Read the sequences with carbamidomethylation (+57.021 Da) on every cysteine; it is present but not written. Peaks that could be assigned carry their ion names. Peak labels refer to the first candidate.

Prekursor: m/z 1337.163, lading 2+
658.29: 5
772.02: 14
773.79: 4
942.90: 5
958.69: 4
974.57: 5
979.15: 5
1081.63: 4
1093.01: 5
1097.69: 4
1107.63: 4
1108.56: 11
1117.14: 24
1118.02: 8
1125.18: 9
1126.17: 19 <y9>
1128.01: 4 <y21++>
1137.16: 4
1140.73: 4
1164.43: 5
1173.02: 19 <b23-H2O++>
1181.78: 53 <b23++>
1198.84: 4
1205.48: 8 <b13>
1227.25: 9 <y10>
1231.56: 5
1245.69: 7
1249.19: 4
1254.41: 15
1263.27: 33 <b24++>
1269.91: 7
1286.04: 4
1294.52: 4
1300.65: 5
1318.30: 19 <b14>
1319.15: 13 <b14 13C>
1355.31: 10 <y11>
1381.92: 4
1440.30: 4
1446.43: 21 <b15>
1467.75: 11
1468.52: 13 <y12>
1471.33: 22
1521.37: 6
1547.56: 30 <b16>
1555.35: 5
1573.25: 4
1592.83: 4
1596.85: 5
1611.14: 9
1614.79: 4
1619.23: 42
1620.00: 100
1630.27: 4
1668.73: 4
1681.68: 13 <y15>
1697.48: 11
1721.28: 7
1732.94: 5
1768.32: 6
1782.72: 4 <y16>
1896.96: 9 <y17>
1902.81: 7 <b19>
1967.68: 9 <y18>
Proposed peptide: YAALVTSANTGGVLKTPEEIFAEYE - confident
Molecular formula: C121H185N27O41; Calculated monoisotopic mass: 2672.3221 Da; Share of listed intensity explained: 40%; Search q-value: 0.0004; Protein match: Dihydroxy-acid dehydratase (ilvD, A0A2T5IPE6)

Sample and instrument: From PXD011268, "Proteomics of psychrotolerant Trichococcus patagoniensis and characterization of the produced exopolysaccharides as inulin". The material is from Trichococcus patagoniensis. Digestion protease: trypsin. Spectra from LTQ Orbitrap, fragmentation method CID. MS2 resolution: low (0.5 m/z tolerance).